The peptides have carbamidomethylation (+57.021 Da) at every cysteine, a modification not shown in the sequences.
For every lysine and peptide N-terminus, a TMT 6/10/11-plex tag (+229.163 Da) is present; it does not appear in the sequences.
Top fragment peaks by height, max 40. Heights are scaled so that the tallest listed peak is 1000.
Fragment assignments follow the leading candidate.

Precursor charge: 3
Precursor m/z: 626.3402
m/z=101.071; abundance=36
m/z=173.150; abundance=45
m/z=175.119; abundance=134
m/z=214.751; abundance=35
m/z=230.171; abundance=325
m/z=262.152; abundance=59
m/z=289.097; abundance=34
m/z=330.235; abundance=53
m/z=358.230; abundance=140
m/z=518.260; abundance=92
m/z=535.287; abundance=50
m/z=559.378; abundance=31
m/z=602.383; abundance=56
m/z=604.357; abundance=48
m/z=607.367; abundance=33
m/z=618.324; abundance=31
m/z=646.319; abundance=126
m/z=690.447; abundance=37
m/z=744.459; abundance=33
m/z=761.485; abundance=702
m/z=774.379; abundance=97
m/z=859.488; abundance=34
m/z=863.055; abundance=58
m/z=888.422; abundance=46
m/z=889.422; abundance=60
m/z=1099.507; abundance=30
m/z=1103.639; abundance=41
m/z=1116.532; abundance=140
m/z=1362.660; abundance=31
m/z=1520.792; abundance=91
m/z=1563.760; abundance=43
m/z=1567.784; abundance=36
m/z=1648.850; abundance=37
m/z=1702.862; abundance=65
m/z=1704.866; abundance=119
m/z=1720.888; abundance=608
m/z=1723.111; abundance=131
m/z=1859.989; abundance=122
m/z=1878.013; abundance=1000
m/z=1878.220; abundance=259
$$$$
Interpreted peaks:
immonium Q	101.071
y1	175.119
intact tag	230.171
a1	330.235
b1	358.230
b2	518.260
y3-NH3	602.383
a3	618.324
b3	646.319
y4	690.447
y5-NH3	744.459
y5	761.485
b4	774.379
y6-NH3	859.488
b5	888.422
b7-NH3	1099.507
y8	1103.639
b7	1116.532
Assignment: QCQQNLDAASKR 0.99
Modified residues: only the fixed ones
Elemental formula: C71[13C]8H135N23[15N]2O25S
Calculated monoisotopic mass: 1875.9991 Da
Intensity explained: 42%
Bonds covered: 8 of 11
Organism: Homo sapiens
Residues whose order the peaks leave open: L6-D7, A9-K11

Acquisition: The sample was obtained from Homo sapiens. Experimental condition: strain: iPSC line with NKX2-1 GFP and SFTPC tdTomato reporters; material: iPSC-derived alveolar epithelial type 2 cells; genotype: doxycycline-inducible KRAS G12D in AAVS1; extract: whole proteome; tmt mix: doxycycline vs vehicle. Peptides were generated by digestion with trypsin. For these measurements the instrument was Q Exactive HF-X. Charge deconvolution was applied to those fragments whose charge was readable.